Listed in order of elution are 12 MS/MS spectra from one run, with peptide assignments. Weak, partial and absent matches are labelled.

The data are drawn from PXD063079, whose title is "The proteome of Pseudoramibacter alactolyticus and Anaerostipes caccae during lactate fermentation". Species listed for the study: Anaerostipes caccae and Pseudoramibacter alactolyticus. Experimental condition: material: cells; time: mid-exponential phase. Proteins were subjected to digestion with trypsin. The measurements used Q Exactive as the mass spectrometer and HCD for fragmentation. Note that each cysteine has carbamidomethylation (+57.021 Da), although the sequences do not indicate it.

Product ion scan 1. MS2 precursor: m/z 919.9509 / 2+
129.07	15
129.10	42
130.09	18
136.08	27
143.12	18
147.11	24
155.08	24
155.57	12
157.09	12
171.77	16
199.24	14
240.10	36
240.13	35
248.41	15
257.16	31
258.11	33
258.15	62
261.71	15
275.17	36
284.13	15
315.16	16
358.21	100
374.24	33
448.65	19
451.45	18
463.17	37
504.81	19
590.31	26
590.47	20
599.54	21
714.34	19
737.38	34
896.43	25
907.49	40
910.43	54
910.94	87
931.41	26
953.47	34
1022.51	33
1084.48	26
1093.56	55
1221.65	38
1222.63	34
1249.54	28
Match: EQETEKADGLFSEVQK with an M+1 precursor
Est. probability: 99%
Lower-ranked matches: -
Mods: none
Calculated monoisotopic mass: 1836.8741 Da
From protein: HPt domain-containing protein (ANACAC_00846, B0MBB9)
Protein's organism: Anaerostipes caccae
Peak identities:
147.11 y1 +K
275.17 y2 +Q
374.24 y3 +V
590.31 y5 +SE
737.38 y6 +F
907.49 y8 +GL
1022.51 y9 +D
1093.56 y10 +A
1221.65 y11 +K
258.11 b2 +EQ
931.41 b8
129.10 y1-H2O
130.09 y1-NH3
257.16 y2-H2O
258.15 y2-NH3
240.10 b2-H2O
1084.48 b10-NH3
910.43 precursor-H2O²⁺
910.94 precursor-NH3²⁺

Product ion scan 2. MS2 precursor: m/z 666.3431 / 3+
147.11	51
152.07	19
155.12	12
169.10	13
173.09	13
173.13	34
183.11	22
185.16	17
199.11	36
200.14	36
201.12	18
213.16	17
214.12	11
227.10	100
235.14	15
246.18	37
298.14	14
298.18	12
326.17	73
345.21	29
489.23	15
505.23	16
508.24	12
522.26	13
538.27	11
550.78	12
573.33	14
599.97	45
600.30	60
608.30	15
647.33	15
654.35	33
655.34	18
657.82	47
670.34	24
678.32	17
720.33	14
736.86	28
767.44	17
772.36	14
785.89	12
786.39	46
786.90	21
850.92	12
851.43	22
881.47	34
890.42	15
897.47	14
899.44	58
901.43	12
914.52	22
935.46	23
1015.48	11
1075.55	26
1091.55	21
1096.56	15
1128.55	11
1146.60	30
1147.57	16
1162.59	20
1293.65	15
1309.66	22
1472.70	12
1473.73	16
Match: unidentified

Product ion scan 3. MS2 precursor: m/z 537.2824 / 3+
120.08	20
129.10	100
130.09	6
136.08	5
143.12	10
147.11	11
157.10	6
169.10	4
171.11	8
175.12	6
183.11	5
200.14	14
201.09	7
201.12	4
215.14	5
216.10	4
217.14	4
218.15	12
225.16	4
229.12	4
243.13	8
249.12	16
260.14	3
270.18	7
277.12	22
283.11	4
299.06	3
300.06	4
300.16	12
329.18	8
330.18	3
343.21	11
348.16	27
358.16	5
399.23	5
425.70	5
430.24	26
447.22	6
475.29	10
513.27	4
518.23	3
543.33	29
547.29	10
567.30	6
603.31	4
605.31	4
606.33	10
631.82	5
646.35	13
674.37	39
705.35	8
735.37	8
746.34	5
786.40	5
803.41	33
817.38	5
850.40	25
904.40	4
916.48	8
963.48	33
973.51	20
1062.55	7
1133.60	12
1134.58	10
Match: AKFEAVLDEMKEAK with an M+1 precursor
Est. probability: 99%
Lower-ranked matches: -
Mods: none
Calculated monoisotopic mass: 1607.8229 Da
From protein: Pyruvate, phosphate dikinase (ppdK, B0MAG9)
Protein's organism: Anaerostipes caccae
Peak identities:
147.11 y1 +K
218.15 y2 +A
475.29 y4 +KE
606.33 y5 +M
735.37 y6 +E
850.40 y7 +D
425.70 y7²⁺
963.48 y8 +L
1062.55 y9 +V
1133.60 y10 +A
567.30 y10²⁺
705.35 y12²⁺ +FE
513.27 y13³⁺ +K
200.14 b2 +AK
547.29 b5 +FEA
646.35 b6 +V
631.82 b11²⁺
129.10 y1-H2O
130.09 y1-NH3
201.12 y2-NH3
329.18 y3-H2O
183.11 b2-NH3
330.18 b3-NH3
300.16 internal-EAV
348.16 internal-FEA
358.16 internal-LDE
399.23 internal-AVLD
447.22 internal-FEAV
518.23 internal-EMKE
120.08 imm(F)

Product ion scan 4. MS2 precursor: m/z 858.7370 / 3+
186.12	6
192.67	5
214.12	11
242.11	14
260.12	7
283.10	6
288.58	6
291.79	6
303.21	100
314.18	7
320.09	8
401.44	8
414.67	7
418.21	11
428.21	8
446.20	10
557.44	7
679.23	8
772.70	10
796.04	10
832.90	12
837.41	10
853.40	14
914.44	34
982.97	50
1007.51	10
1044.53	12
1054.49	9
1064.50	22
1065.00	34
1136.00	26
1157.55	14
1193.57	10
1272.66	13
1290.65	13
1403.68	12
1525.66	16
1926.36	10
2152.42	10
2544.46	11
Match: TSAWYHYMSRPEFVEAEADKR with an M+1 precursor
Est. probability: 90%
Lower-ranked matches: -
Mods: none
Calculated monoisotopic mass: 2572.1805 Da
Peak identities:
303.21 y2 +KR
1193.57 y10
1290.65 y11 +P
832.90 y14²⁺ +MSR
914.44 y15²⁺ +Y
982.97 y16²⁺ +H
1064.50 y17²⁺ +Y
1157.55 y18²⁺ +W
260.12 b3 +TSA
446.20 b4 +W
1136.00 b19²⁺
242.11 b3-H2O
418.21 a4
1065.00 y17²⁺ 13C

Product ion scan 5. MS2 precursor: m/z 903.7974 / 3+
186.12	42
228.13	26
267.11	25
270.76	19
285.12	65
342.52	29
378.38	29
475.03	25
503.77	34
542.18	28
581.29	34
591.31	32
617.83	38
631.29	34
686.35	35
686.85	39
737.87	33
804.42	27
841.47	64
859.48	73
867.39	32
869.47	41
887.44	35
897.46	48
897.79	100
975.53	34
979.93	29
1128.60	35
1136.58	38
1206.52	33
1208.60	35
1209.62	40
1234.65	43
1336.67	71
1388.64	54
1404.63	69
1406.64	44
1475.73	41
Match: RASVPVCVHLDHGASFDLCVQAIR with an M+2 precursor
Est. probability: 90%
Lower-ranked matches: -
Mods: only the fixed ones
Calculated monoisotopic mass: 2706.3483 Da
From protein: Ketose-bisphosphate aldolase (ANACAC_02672, B0MGG1)
Protein's organism: Anaerostipes caccae
Peak identities:
859.48 y7
1208.60 y10 +SFD
1336.67 y12 +GA
869.47 b8
503.77 b9²⁺ +H
1234.65 b11 +LD
617.83 b11²⁺
686.35 b12²⁺ +H
841.47 a8
897.46 precursor-NH3³⁺
686.85 b12²⁺ 13C
897.79 precursor-NH3³⁺ 13C

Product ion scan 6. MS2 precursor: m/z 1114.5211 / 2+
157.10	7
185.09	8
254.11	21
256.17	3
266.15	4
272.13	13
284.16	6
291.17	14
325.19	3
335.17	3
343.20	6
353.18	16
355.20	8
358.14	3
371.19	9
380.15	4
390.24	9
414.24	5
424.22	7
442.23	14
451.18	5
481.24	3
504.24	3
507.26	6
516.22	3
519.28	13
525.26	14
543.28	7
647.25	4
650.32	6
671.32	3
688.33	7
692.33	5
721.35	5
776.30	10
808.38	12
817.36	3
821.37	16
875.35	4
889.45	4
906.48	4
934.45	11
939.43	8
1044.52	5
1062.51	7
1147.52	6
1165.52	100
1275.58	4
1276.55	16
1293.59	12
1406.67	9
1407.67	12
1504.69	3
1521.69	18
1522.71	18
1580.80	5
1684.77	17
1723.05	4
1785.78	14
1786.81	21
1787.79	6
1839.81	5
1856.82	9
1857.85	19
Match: SPSVATYDLQPEMSAMEVGSK with an M+1 precursor
Est. probability: 99%
Lower-ranked matches: -
Mods: none
Calculated monoisotopic mass: 2226.0184 Da
From protein: 2,3-bisphosphoglycerate-independent phosphoglycerate mutase (gpmI, B0MGC9)
Protein's organism: Anaerostipes caccae
Peak identities:
291.17 y3 +GSK
390.24 y4 +V
519.28 y5 +E
650.32 y6 +M
721.35 y7 +A
808.38 y8 +S
939.43 y9 +M
1165.52 y11 +PE
1293.59 y12 +Q
1406.67 y13 +L
1521.69 y14 +D
1684.77 y15 +Y
1785.78 y16 +T
1856.82 y17 +A
185.09 b2 +SP
272.13 b3 +S
371.19 b4 +V
442.23 b5 +A
543.28 b6 +T
821.37 b8 +YD
934.45 b9 +L
1062.51 b10 +Q
1147.52 y11-H2O
1275.58 y12-H2O
1276.55 y12-NH3
1504.69 y14-NH3
1839.81 y17-NH3
254.11 b3-H2O
353.18 b4-H2O
424.22 b5-H2O
525.26 b6-H2O
688.33 b7-H2O
1044.52 b10-H2O
157.10 a2
343.20 a4
414.24 a5
266.15 internal-PSV-H2O
284.16 internal-PSV
355.20 internal-PSVA
358.14 internal-PEM
380.15 internal-TYD
451.18 internal-ATYD
647.25 internal-PEMSAM
1407.67 y13 13C
1522.71 y14 13C

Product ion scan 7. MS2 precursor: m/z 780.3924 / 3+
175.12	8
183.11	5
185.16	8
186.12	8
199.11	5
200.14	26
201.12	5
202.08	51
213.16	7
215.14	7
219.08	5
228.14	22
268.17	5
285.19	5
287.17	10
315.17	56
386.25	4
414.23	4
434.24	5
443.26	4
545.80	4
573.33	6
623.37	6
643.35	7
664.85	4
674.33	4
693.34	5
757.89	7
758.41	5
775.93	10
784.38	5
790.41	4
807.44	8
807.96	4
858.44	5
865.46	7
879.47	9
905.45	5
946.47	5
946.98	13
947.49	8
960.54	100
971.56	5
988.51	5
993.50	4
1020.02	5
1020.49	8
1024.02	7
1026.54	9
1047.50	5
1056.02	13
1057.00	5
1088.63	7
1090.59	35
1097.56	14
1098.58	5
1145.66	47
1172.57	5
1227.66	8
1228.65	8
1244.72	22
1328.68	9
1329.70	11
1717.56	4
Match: NIAM[+15.9949]YDVSVTHPSVVVSEAFR with an M+2 precursor
Est. probability: 90%
Lower-ranked matches: -
Mods: oxidation on M4
Calculated monoisotopic mass: 2336.1471 Da
From protein: Metallo-beta-lactamase domain protein (ANACAC_01512, B0MD69)
Protein's organism: Anaerostipes caccae
Peak identities:
175.12 y1 +R
807.44 y7
1090.59 y10 +PSV
545.80 y10²⁺
1227.66 y11 +H
1328.68 y12 +T
664.85 y12²⁺
757.89 y14²⁺ +SV
946.47 y17²⁺ +YDV
228.14 b2 +NI
790.41 y7-NH3
200.14 a2
946.98 y17²⁺ 13C
1228.65 y11 13C

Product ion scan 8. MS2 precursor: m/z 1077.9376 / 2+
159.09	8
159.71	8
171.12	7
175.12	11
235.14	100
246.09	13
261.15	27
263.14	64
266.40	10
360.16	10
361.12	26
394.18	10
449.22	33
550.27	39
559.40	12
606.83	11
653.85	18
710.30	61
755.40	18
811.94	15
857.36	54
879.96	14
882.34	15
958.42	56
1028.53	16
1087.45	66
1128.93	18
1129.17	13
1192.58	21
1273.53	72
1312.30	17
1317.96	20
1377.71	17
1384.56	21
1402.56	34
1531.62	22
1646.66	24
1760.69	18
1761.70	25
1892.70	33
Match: YVMNDEEWETFCTGMNK with an M+1 precursor
Est. probability: 98%
Lower-ranked matches: -
Mods: only the fixed ones
Calculated monoisotopic mass: 2152.8540 Da
From protein: Inosose dehydratase (iolE, B0MFL3)
Protein's organism: Anaerostipes caccae
Peak identities:
261.15 y2 +NK
449.22 y4 +GM
550.27 y5 +T
710.30 y6 +C
857.36 y7 +F
958.42 y8 +T
1087.45 y9 +E
1273.53 y10 +W
1402.56 y11 +E
1531.62 y12 +E
1646.66 y13 +D
1760.69 y14 +N
263.14 b2 +YV
394.18 b3 +M
1384.56 y11-H2O
235.14 a2
246.09 internal-MN
361.12 internal-MND
159.09 imm(W)
1761.70 y14 13C

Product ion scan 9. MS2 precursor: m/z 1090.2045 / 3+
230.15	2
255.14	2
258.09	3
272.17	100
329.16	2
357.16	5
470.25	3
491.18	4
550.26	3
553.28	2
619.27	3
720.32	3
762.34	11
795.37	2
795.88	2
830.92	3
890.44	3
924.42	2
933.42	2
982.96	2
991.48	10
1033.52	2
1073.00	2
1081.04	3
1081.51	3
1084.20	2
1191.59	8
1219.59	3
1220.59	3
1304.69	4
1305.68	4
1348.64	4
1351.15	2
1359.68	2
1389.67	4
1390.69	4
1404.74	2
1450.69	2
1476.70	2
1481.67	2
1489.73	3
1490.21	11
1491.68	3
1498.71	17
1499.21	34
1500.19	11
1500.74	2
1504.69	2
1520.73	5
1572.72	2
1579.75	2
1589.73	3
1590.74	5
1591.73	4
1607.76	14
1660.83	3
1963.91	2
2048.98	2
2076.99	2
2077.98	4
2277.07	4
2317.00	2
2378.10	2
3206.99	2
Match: QETEEGYRLIETASPCVLTVTKPDYDPR with an M+1 precursor
Est. probability: 90%
Lower-ranked matches: -
Mods: only the fixed ones
Calculated monoisotopic mass: 3266.5765 Da
From protein: Electron transfer flavoprotein small subunit (etfB, B0MCQ5)
Protein's organism: Anaerostipes caccae
Peak identities:
272.17 y2 +PR
550.26 y4 +YD
762.34 y6 +PD
890.44 y7 +K
991.48 y8 +T
1191.59 y10 +TV
1304.69 y11 +L
1660.83 y14 +PCV
830.92 y14²⁺
2048.98 y18
1390.69 y24²⁺
1219.59 b10
1348.64 b11 +E
1520.73 b13 +TA
1607.76 b14 +S
1963.91 b17 +PCV
2076.99 b18 +L
2277.07 b20 +TV
1359.68 b24²⁺
1498.71 b26²⁺ +YD
255.14 y2-NH3
1589.73 b14-H2O
1590.74 b14-NH3
795.37 b14-H2O²⁺
795.88 b14-NH3²⁺
924.42 b16-NH3²⁺
1351.15 b24-NH3²⁺
1489.73 b26-H2O²⁺
1490.21 b26-NH3²⁺
1084.20 precursor-NH3³⁺
230.15 internal-TK
258.09 internal-PC
357.16 internal-PCV
470.25 internal-PCVL
491.18 internal-PDYD
1220.59 b10 13C
1305.68 y11 13C
1499.21 b26²⁺ 13C
2077.98 b18 13C

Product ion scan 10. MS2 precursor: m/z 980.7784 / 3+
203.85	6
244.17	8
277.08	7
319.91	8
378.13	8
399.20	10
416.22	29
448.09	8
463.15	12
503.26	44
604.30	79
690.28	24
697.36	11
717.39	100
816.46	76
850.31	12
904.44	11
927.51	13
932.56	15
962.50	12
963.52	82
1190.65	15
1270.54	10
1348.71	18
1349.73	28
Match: GEM[+15.9949]ENLCTYAENYGTNLFVLTSPSGR with an M+1 precursor
Est. probability: 70%
Lower-ranked matches: GEM[+15.9949]ENLCTYAEN[+0.9840]YGTNLFVLTSPSGR - 20%
The extra dalton could be deamidation or an isotope peak.
From protein: Glycerol dehydrogenase (ANACAC_02454, B0MFB9)
Protein's organism: Anaerostipes caccae
Peak identities for the leading candidate:
416.22 y4
503.26 y5 +S
604.30 y6 +T
717.39 y7 +L
816.46 y8 +V
963.52 y9 +F
1190.65 y11 +NL
1348.71 y13 +GT
463.15 b4
690.28 b6 +NL
850.31 b7 +C
399.20 y4-NH3
904.44 y17-H2O²⁺
277.08 internal-EM[+15.9949]
1349.73 y13 13C

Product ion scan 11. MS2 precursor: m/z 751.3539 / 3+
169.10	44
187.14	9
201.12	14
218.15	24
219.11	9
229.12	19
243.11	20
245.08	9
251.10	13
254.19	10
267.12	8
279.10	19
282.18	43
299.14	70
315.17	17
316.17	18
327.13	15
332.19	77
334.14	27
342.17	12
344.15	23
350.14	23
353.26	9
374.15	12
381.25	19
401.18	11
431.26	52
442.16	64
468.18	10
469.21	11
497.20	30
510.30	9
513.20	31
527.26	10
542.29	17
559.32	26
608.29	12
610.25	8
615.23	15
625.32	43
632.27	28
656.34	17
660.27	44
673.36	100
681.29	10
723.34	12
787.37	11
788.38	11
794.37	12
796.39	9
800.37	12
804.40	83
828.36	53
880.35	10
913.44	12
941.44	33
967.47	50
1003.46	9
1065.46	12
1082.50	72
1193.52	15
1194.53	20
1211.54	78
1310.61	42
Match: YYDAFPAIVEDYMNQVNAK with an M+1 precursor
Est. probability: 99%
Lower-ranked matches: -
Mods: none
Calculated monoisotopic mass: 2250.0303 Da
From protein: Pyruvate:ferredoxin oxidoreductase (nifJ, B0MBA7)
Protein's organism: Anaerostipes caccae
Peak identities:
218.15 y2 +AK
332.19 y3 +N
431.26 y4 +V
559.32 y5 +Q
673.36 y6 +N
804.40 y7 +M
967.47 y8 +Y
1082.50 y9 +D
1211.54 y10 +E
1310.61 y11 +V
796.39 y14²⁺ +PAI
327.13 b2 +YY
442.16 b3 +D
513.20 b4 +A
660.27 b5 +F
828.36 b7 +PA
941.44 b8 +I
201.12 y2-NH3
315.17 y3-NH3
542.29 y5-NH3
656.34 y6-NH3
787.37 y7-NH3
1065.46 y9-NH3
1193.52 y10-H2O
299.14 a2
632.27 a5
913.44 a8
169.10 internal-PA
219.11 internal-AF
229.12 internal-VE
243.11 internal-NQ
245.08 internal-ED
251.10 internal-YD-CO
279.10 internal-YD
282.18 internal-PAI
316.17 internal-AFP
334.14 internal-DAF
342.17 internal-NQV
344.15 internal-VED
350.14 internal-YDA
374.15 internal-MNQ
381.25 internal-PAIV
497.20 internal-YDAF
625.32 internal-PAIVED
788.38 y7-NH3 13C
1194.53 y10-H2O 13C

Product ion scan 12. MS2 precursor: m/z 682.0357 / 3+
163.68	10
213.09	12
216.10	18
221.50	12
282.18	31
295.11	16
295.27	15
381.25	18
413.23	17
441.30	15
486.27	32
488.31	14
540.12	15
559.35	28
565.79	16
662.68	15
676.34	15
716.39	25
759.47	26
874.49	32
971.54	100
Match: MPLAVFGLNEPDSIADLLK with an M+1 precursor
Est. probability: 90%
Lower-ranked matches: -
Mods: none
Calculated monoisotopic mass: 2042.0758 Da
From protein: Uridylate kinase (pyrH, B0MD61)
Protein's organism: Anaerostipes caccae
Peak identities:
488.31 y4
559.35 y5 +A
759.47 y7 +SI
874.49 y8 +D
971.54 y9 +P
486.27 y9²⁺
413.23 b4
716.39 b7 +VFG
282.18 internal-PLA
381.25 internal-PLAV